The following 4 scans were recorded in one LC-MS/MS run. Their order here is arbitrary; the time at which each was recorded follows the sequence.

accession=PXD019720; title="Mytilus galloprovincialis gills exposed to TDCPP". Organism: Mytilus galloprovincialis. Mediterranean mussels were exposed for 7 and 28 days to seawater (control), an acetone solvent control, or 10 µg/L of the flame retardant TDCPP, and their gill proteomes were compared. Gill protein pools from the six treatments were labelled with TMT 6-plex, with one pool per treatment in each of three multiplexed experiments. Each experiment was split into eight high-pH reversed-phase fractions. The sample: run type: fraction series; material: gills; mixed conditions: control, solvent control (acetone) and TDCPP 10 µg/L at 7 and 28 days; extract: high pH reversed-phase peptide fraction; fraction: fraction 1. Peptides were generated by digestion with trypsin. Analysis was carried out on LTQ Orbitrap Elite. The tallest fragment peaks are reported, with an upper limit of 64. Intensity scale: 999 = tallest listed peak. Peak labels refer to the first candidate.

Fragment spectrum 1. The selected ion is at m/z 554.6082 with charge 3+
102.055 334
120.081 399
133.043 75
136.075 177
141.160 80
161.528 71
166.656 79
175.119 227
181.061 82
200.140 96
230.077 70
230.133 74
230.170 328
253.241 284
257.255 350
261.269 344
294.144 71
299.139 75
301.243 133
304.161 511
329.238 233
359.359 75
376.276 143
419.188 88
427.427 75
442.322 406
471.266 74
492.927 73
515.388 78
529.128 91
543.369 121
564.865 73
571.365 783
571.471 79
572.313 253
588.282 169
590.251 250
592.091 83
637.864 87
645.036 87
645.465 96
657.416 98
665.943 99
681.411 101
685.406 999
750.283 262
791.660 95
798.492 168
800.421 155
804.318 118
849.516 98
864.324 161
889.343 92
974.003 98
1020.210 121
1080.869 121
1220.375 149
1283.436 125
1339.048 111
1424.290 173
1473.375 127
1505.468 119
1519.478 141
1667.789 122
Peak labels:
ion	m/z
immonium E	102.055
immonium C(cam)	133.043
y1	175.119
tag ion	230.170
a1	301.243
y2	304.161
b1	329.238
y3	419.188
b2	442.322
a3	543.369
b3	571.365
y5	590.251
a4	657.416
b4	685.406
y6	750.283
b5	798.492
y7	864.324
Interpretation: (tmt)-VLENLNC(cam)GNDER (confidence 99%)
RT: 96.1 min

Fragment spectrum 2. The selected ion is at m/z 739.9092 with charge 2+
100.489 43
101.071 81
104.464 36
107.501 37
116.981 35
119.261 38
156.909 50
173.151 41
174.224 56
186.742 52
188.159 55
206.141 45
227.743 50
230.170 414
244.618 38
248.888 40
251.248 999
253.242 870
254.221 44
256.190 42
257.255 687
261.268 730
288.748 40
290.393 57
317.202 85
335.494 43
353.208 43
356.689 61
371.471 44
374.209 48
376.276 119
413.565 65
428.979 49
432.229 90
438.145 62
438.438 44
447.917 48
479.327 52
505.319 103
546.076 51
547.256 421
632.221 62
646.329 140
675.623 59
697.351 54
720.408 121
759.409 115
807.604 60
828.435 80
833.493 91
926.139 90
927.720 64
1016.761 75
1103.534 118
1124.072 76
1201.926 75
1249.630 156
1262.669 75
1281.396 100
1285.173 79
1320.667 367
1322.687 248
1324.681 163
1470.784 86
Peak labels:
ion	m/z
immonium Q	101.071
tag ion	230.170
b1	317.202
y1	376.276
b2	432.229
y2	505.319
b3	547.256
b4	646.329
y4	720.408
b5	759.409
b6-H2O	828.435
y5	833.493
b8	1103.534
Interpretation: (tmt)-SDDVLSQEK(tmt) (confidence 99%)
RT: 86.6 min

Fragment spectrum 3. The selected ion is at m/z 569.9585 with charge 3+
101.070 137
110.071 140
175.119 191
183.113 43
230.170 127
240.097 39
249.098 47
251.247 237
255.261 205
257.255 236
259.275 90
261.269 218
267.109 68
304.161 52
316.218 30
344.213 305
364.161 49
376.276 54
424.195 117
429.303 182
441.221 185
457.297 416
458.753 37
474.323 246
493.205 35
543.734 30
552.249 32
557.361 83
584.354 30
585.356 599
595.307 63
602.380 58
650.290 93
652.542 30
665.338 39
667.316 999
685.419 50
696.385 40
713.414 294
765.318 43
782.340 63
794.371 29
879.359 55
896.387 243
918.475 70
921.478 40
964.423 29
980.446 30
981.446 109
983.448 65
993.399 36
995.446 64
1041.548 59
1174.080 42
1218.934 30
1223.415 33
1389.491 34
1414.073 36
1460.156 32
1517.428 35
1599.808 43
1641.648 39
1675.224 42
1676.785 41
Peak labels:
ion	m/z
immonium Q	101.070
immonium H	110.071
y1	175.119
tag ion	230.170
internal EH-H2O	249.098
internal EH	267.109
y2	304.161
a1	316.218
b1	344.213
internal PEH	364.161
y3-NH3	424.195
a2	429.303
y3	441.221
b2	457.297
internal PEHE	493.205
y4-H2O	552.249
a3	557.361
b3	585.356
y5-NH3	650.290
y5	667.316
a4	685.419
b4-NH3	696.385
b4	713.414
y6-NH3	765.318
y6	782.340
y7-NH3	879.359
y7	896.387
y8	995.446
b7	1041.548
Interpretation: (tmt)-NLQQVNDPEHER (confidence 99%)
RT: 52.3 min

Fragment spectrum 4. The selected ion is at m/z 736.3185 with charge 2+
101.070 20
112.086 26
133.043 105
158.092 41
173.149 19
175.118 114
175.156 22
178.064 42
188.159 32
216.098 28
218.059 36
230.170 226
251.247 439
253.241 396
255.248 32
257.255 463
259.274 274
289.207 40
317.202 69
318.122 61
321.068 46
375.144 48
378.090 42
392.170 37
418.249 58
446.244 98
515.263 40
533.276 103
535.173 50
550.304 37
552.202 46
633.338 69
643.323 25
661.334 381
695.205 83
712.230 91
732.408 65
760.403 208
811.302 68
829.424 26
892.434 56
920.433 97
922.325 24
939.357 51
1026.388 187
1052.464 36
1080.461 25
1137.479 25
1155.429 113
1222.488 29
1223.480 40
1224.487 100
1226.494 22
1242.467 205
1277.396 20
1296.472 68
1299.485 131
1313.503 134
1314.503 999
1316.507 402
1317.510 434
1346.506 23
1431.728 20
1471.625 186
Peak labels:
ion	m/z
immonium Q	101.070
immonium R-NH3	112.086
immonium C(cam)	133.043
y1-NH3	158.092
y1	175.118
tag ion	230.170
a1	289.207
b1	317.202
y2-NH3	318.122
y3-NH3	375.144
internal C(cam)C(cam)G	378.090
y3	392.170
a2	418.249
b2	446.244
b3-H2O	515.263
b3	533.276
y4-NH3	535.173
y4	552.202
a4	633.338
b4-H2O	643.323
b4	661.334
y5-NH3	695.205
y5	712.230
a5	732.408
b5	760.403
y6	811.302
a6	892.434
b6	920.433
y7-NH3	922.325
y7	939.357
y8	1026.388
a7	1052.464
b7	1080.461
b8	1137.479
y9	1155.429
precursor	1471.625
Interpretation: (tmt)-SESQVC(cam)C(cam)GC(cam)R (confidence 99%)
RT: 33.4 min